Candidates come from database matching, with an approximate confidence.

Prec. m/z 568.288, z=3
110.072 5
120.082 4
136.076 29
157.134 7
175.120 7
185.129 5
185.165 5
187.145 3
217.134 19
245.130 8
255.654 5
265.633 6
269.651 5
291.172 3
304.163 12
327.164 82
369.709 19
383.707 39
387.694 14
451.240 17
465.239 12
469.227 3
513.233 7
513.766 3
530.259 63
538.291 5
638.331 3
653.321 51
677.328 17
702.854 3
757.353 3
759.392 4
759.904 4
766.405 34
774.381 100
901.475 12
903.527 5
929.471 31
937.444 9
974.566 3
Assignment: MRLHDLYPFPEER (high, 99%)
Backbone bonds with an ion: 8 of 12
Order taken from the database: M1-H4, P10-E11
Annotation:
110.07	imm. H
120.08	imm. F
136.08	imm. Y
175.12	y1
217.13	internal-PF-CO
245.13	internal-PF
265.63	y4++
269.65	b4++
304.16	y2
327.16	b5++
383.71	b6++
387.69	y6++
465.24	b7++
469.23	y7++
513.23	y4-NH3
513.77	b8++
530.26	y4
538.29	b4
653.32	b5
677.33	y5
757.35	y6-NH3
766.41	b6
774.38	y6
901.48	a7
929.47	b7
937.44	y7

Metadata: The study's record names Nitratidesulfovibrio vulgaris str. Hildenborough and Methanococcus maripaludis S2. Experimental condition: material: whole cells; medium: CCMA medium, anaerobic, 37 °C; time: stationary phase. Enzyme: trypsin. Acquisition details: instrument Orbitrap Exploris 480, fragmentation HCD.